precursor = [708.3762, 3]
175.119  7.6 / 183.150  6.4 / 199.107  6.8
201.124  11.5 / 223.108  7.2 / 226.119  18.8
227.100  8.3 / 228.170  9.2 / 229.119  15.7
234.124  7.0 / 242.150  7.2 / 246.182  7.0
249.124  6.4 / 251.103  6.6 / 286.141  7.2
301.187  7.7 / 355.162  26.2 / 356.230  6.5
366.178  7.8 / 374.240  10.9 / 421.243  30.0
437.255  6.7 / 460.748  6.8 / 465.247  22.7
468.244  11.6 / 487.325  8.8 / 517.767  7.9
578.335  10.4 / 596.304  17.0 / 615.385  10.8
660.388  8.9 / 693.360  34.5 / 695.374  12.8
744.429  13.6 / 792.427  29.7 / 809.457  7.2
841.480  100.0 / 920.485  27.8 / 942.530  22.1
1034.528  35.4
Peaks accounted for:
  246.182 y2+ +VK
  374.240 y3+ +Q
  487.325 y4+ +I
  615.385 y5+ +Q
  744.429 y6+ +E
  841.480 y7+ +P
  421.243 y7++
  942.530 y8+ +T
  229.119 b2+ +VE
  465.247 b4+ +VH
  578.335 b5+ +L
  693.360 b6+ +D
  792.427 b7+ +V
  920.485 b8+ +Q
  460.748 b8++
  1034.528 b9+ +N
  517.767 b9++
  228.170 y2-H2O+
  356.230 y3-H2O+
  201.124 a2+
  437.255 a4+
  199.107 TP internal
  242.150 QI internal
  249.124 FT internal
  355.162 PEQ internal
  366.178 EVH internal
  468.244 PEQI internal
  596.304 PEQIQ internal
  695.374 PEQIQV internal
Best match: VEVHLDVQNFTPEQIQVK (prob. 99%)
Mods: none
Error: +0.4 ppm
Intensity explained: 85%
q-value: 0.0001
Stretches of unproven order: V1-E2, V3-H4, V17-K18

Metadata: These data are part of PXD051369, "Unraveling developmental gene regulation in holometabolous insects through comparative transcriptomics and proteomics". The sample is from Bombyx mori. Conditions of this sample: material: whole animal; time: egg, freshly laid (white); stage: egg. The protein sample was treated with trypsin for digestion. Data were collected with HCD fragmentation on Orbitrap Exploris 480.